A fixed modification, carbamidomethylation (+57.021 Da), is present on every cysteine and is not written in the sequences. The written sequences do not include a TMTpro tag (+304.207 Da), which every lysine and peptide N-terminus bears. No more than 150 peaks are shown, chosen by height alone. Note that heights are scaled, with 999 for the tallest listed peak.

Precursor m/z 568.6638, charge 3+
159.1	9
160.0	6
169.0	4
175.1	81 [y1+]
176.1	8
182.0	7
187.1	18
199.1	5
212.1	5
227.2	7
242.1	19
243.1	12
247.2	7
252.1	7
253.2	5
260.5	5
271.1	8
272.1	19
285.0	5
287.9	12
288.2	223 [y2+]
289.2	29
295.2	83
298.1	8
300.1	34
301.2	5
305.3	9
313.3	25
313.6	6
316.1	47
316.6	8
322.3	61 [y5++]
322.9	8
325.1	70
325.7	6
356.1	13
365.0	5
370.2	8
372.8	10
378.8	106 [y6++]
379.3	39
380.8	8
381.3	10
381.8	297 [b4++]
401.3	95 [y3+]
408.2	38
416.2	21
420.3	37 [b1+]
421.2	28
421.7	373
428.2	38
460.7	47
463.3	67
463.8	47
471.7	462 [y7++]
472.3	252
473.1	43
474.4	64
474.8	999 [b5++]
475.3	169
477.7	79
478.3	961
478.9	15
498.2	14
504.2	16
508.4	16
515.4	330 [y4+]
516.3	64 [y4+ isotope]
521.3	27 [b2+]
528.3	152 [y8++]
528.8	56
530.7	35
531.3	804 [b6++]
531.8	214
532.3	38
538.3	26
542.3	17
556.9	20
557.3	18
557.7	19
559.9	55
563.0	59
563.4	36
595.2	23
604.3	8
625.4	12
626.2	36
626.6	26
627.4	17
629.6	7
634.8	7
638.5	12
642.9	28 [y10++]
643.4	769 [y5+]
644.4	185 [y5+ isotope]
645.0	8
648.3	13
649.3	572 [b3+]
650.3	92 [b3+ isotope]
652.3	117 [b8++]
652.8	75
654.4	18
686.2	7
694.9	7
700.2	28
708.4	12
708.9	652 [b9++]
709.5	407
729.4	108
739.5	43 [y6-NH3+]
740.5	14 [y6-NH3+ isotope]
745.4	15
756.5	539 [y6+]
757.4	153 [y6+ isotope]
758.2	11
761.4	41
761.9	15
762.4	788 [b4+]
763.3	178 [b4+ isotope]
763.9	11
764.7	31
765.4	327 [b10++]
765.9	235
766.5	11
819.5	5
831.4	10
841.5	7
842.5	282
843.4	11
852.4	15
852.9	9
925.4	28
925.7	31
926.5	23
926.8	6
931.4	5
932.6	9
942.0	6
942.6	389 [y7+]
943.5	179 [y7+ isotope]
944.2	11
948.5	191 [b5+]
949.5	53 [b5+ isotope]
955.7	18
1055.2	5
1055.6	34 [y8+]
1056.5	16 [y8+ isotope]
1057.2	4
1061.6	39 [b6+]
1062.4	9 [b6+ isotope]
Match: DTQIWLQNLLR
Certainty: very strong, 99%
Alternatives: none found
Modified residues: only the fixed ones
Monoisotopic mass: 1702.9691 Da
Intensity explained: 64%
Protein match: Helicase-like (KY5_6034, A0A291QHH6)
Precursor neutral mass: 1702.970 Da
Residues whose order the peaks leave open: none

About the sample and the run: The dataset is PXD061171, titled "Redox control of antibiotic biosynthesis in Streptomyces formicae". The sample material stems from Streptomyces formicae. Sample conditions: material: whole-cell biomass; medium: SFM agar; time: 5 days growth. The peptides result from digestion with trypsin. Setup: Orbitrap Eclipse, CID. Low-resolution MS/MS; allow 0.5 m/z on fragment masses.